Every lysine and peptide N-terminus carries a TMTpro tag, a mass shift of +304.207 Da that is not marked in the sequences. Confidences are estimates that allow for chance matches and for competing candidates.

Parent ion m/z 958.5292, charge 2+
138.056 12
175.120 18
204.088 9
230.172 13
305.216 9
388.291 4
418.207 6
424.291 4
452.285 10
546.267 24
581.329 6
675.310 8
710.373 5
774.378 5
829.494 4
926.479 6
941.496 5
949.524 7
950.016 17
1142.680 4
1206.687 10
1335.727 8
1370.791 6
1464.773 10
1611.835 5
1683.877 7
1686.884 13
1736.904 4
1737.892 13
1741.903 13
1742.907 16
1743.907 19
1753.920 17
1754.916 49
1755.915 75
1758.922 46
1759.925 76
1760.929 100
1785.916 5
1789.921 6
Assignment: FEEKVEQGGER [99%]
Mods: only the fixed ones; Calculated mass: 1915.0296 Da; Cleavages seen: 8 of 10; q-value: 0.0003; Source protein: Electrogenic sodium bicarbonate cotransporter 1 (Slc4a4, O88343); Location: 134-144; Taxon: Mus musculus; Precursor neutral mass: 1915.044 Da; Stretches of unproven order: G8-E10
Ions assigned:
138.056 12 n/a
175.120 18 y1
204.088 9 n/a
230.172 13 n/a
305.216 9 intact tag
388.291 4 n/a
418.207 6 y4
424.291 4 a1
452.285 10 b1
546.267 24 y5
581.329 6 b2
675.310 8 y6
710.373 5 b3
774.378 5 y7
829.494 4 n/a
926.479 6 n/a
941.496 5 n/a
949.524 7 precursor-H2O^2
950.016 17 precursor-NH3^2
1142.680 4 b4
1206.687 10 y8
1335.727 8 y9
1370.791 6 b6
1464.773 10 y10
1611.835 5 n/a
1683.877 7 n/a
1686.884 13 n/a
1736.904 4 n/a
1737.892 13 n/a
1741.903 13 n/a
1742.907 16 n/a
1743.907 19 n/a
1753.920 17 n/a
1754.916 49 n/a
1755.915 75 n/a
1758.922 46 n/a
1759.925 76 n/a
1760.929 100 n/a
1785.916 5 n/a
1789.921 6 n/a

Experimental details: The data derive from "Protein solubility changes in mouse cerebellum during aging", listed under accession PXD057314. The biological source of the sample is Mus musculus. The study examines how protein solubility in mouse cerebellum changes with age, profiling soluble and insoluble (insolubilome) tissue fractions. Samples were pooled in one 18-plex TMT set, and each run is one basic pH reverse phase fraction of that pooled mix. Protein cleavage by trypsin. Instrument used: Orbitrap Exploris 480. Fragmentation used: HCD.